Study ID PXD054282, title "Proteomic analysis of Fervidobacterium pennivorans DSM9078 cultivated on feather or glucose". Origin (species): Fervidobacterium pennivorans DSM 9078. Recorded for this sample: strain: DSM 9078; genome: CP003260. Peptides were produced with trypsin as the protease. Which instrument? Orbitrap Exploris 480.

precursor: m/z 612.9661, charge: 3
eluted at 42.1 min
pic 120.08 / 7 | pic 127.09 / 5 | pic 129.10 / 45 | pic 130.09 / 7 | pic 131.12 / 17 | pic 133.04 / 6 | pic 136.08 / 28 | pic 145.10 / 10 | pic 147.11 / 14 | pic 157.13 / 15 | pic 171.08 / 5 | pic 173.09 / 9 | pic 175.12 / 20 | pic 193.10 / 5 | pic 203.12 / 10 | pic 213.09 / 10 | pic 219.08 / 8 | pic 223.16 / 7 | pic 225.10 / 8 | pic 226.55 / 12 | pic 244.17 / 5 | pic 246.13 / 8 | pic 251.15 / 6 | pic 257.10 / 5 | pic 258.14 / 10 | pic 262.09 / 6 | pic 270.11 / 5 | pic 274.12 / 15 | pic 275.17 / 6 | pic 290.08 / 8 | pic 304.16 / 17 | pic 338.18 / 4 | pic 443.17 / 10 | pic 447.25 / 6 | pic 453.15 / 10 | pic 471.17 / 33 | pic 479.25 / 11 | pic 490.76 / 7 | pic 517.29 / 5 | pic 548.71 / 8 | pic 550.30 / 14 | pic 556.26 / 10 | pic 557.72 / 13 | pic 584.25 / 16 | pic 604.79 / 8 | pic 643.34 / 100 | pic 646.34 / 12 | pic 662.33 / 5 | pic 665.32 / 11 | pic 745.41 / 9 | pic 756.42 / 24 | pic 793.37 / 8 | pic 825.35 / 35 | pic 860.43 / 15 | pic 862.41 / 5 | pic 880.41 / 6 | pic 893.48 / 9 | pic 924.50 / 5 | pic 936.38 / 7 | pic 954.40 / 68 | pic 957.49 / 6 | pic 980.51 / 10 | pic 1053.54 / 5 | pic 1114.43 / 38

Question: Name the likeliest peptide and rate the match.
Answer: YDKLSDTGPDVEEIQK
How sure: high, 99%

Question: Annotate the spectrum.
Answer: 129.10 -> y1-H2O, 130.09 -> y1-NH3, 136.08 -> imm. Y, 147.11 -> y1, 258.14 -> y2-NH3, 275.17 -> y2, 304.16 -> b5++, 479.25 -> y8++, 517.29 -> y4, 646.34 -> y5, 745.41 -> y6, 860.43 -> y7, 880.41 -> b8, 957.49 -> y8